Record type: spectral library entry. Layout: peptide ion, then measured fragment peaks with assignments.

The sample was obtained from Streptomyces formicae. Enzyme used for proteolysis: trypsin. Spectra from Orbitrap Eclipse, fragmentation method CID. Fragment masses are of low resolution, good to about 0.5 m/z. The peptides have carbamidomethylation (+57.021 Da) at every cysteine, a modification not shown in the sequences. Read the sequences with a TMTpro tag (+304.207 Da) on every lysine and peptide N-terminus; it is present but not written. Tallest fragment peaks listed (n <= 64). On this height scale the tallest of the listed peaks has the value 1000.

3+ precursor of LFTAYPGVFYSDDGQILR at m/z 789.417
288.2 170 y2 | 401.2 173 y3 | 450.7 96 b5²⁺ |
451.3 60 | 528.2 59 | 548.4 72 |
549.4 83 | 563.3 75 | 564.4 66 |
565.3 62 | 577.3 374 b8²⁺ | 577.9 165 |
578.3 82 | 586.4 60 y5 | 620.8 56 |
650.8 250 | 651.3 297 b9²⁺ | 651.8 115 |
663.4 93 | 701.3 71 y6 | 732.3 79 |
732.6 66 | 732.9 136 b10²⁺ | 733.4 79 |
733.8 261 y13²⁺ | 734.4 804 | 735.1 74 |
737.5 391 b4 | 738.3 57 | 740.5 83 |
763.5 51 | 764.2 58 | 775.9 85 b11²⁺ |
776.4 68 | 777.8 72 | 815.4 52 y14²⁺ |
815.9 61 | 816.4 219 y7 | 817.4 82 y7 iso1 |
900.5 1000 b5 | 901.5 513 | 902.5 138 |
903.4 331 y8 | 904.4 190 y8 iso1 | 919.9 50 b14²⁺ |
983.5 55 b15²⁺ | 984.4 141 | 1031.9 55 |
1039.9 62 | 1040.4 636 b16²⁺ | 1041.1 213 |
1054.5 56 b7 | 1066.5 316 y9 | 1067.5 344 |
1068.4 53 | 1096.9 374 b17²⁺ | 1097.5 255 |
1153.6 194 b8 | 1154.6 205 | 1213.6 161 y10 |
1214.6 125 y10 iso1 | 1293.6 81 | 1301.6 64 |
1467.7 78
Match confidence: high, 99%

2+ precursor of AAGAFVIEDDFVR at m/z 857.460
348.3 154 a1 | 376.3 386 b1 | 421.2 394 y3 |
447.3 169 b2 or y7²⁺ | 451.3 180 | 536.3 685 y4 |
575.4 183 b4 | 651.3 198 y5 | 676.3 131 |
722.4 213 b5 | 736.4 135 | 744.5 169 |
774.3 186 | 784.4 168 | 803.9 257 |
804.9 381 | 805.3 194 | 810.4 219 |
810.9 136 | 816.4 184 | 817.3 159 |
821.5 671 b6 | 822.0 166 | 822.4 405 |
822.8 316 | 830.9 366 | 831.3 447 |
834.5 154 | 836.2 149 | 839.3 460 |
840.8 139 | 845.4 180 | 848.4 165 precursor-H2O²⁺ |
893.4 263 y7 | 909.6 215 | 934.5 214 b7 |
950.2 146 | 992.5 236 y8 | 992.9 138 |
1022.5 147 | 1063.6 292 b8 | 1064.2 160 |
1090.6 165 | 1139.6 370 y9 | 1178.6 831 b9 |
1205.6 146 | 1208.2 224 | 1210.6 152 y10 |
1267.6 455 y11 | 1293.6 780 b10 | 1338.6 616 y12 |
1339.6 183 y12 iso1 | 1440.7 131 b11 | 1484.7 241 |
1539.8 170 b12 | 1552.8 153 | 1553.7 913 |
1554.5 159 | 1554.9 206 | 1555.8 359 |
1556.9 1000 | 1557.8 558 | 1558.7 599 |
1559.8 553
Match confidence: high, 99%

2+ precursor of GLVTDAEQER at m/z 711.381
304.1 17 y2 | 362.2 75 b1 | 386.7 18 |
397.2 24 | 398.2 16 | 415.2 19 y3-NH3 |
431.3 24 | 432.2 143 y3 | 447.2 22 a2 |
475.3 158 b2 | 546.5 23 a3 | 574.4 186 b3 |
598.2 18 | 606.8 17 | 608.4 27 |
632.3 1000 y5 | 633.2 91 y5 iso1 | 675.4 60 b4 |
675.7 20 | 689.4 57 | 690.3 32 |
693.3 52 | 696.7 19 | 702.3 157 precursor-H2O²⁺ |
702.9 79 | 747.3 32 y6 | 790.0 17 |
790.5 851 b5 | 791.1 41 | 791.5 59 |
848.3 148 y7 | 861.5 84 b6 | 873.0 32 |
897.0 37 | 947.4 144 y8 | 989.0 18 |
990.5 336 b7 | 991.5 42 b7 iso1 | 1060.5 81 y9 |
1117.5 48 | 1118.5 77 b8 | 1189.5 41 |
1190.6 26 | 1192.6 63 | 1243.7 37 |
1244.6 39 | 1246.6 16 | 1247.6 219 b9 |
1248.1 37 | 1260.6 232 | 1261.1 17 |
1261.6 924 | 1262.6 212 | 1263.6 331 |
1264.0 29 | 1264.6 205 | 1265.5 102 |
1265.9 53 | 1266.6 194 | 1267.6 197 |
1268.0 23 | 1290.6 69 | 1291.8 25 |
1296.7 17
Match confidence: high, 99%

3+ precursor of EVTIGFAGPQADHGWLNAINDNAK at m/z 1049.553
636.5 512 y3 | 776.3 355 | 814.4 287 b13²⁺ |
843.3 289 b14²⁺ | 849.5 234 | 857.4 338 |
858.6 275 | 865.5 674 y5 | 866.4 332 y5 iso1 |
900.0 241 | 908.5 240 | 909.4 236 |
922.5 271 y14²⁺ | 935.9 417 b15²⁺ | 936.4 358 |
941.5 297 | 950.5 332 | 951.5 303 |
976.6 538 | 978.5 250 y6 | 984.0 235 |
986.4 252 y15²⁺ | 987.5 314 | 988.4 253 |
989.1 368 | 989.6 853 | 992.5 265 |
993.0 500 b16²⁺ | 997.5 428 | 1014.7 300 |
1022.5 802 b7 | 1023.4 369 b7 iso1 | 1031.6 346 |
1032.1 433 | 1085.1 243 | 1085.6 465 b18²⁺ |
1111.6 385 | 1112.6 383 | 1142.1 536 b19²⁺ |
1150.6 247 | 1163.6 481 y8 | 1164.7 346 y8 iso1 |
1198.0 425 | 1198.5 518 | 1199.1 504 b20²⁺ |
1201.0 355 y20²⁺ | 1256.6 513 | 1257.1 310 y21²⁺ |
1276.6 236 y9 | 1277.7 235 y9 iso1 | 1305.6 234 |
1349.1 321 | 1487.7 295 | 1488.2 232 |
1490.8 398 b12 | 1491.8 366 b12 iso1 | 1494.2 354 |
1494.7 242 | 1495.7 353 | 1496.2 751 |
1496.7 1000 | 1497.2 951 | 1519.8 306 y11 |
1520.8 261 y11 iso1
Match confidence: high, 99%